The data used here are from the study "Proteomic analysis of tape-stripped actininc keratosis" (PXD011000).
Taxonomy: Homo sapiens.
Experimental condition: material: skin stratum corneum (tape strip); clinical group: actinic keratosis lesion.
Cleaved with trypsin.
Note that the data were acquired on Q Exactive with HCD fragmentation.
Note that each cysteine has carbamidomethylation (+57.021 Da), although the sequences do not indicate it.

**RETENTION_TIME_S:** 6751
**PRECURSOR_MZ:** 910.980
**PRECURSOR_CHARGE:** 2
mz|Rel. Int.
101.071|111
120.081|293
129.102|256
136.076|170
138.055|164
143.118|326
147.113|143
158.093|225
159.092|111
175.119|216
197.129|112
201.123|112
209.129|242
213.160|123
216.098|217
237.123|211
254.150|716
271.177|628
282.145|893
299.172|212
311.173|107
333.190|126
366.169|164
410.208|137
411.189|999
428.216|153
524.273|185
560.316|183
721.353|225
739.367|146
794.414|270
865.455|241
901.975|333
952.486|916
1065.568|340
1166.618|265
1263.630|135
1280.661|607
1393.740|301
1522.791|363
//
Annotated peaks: none made
Proposed peptide: no reliable match
Measured neutral mass: 1819.945 Da